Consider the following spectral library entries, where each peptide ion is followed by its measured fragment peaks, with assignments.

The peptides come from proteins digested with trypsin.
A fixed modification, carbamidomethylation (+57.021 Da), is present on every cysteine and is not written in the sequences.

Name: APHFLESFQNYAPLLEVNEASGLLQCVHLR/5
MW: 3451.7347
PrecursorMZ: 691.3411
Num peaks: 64
86.09 35
86.10 19
87.05 21
120.07 21
136.07 17
175.10 13
183.14 23
207.10 22
211.13 30
235.10 17
242.14 15
243.10 31 internal-QN
244.08 15
250.10 17
285.12 17
288.19 21 y2+
315.11 18
324.22 17
406.14 13
425.26 46 y3+
442.16 18
453.26 35 internal-PLLE
524.30 17
524.33 17 y4+
527.25 15
538.30 13 a5+
566.30 13 b5+
584.26 13
585.27 16
614.27 17
624.30 15 internal-PHFLE
668.32 13
677.33 17 b6-H2O+
684.33 24
684.35 61 y5+
684.38 15
695.34 42 b6+
703.33 13 b12++
728.39 28
754.37 16 a7+
764.38 16 b7-H2O+
765.36 15
782.35 15 b7+
812.41 100 y6+
841.48 17
866.45 19
911.44 17 b8-H2O+
919.47 13 y16++
925.48 59
925.50 21 y7+
925.53 22
926.50 42
929.45 23 b8+
1057.50 17 b9+
1171.52 16
1171.57 32 b10+
1182.62 64 y10+
1183.60 17
1253.67 17 y22-H2O++
1253.68 37 y11+
1388.61 22 b12-NH3+
1405.61 26
1405.68 28 b12+
1496.76 59 y13+
Confidence in the match: 99%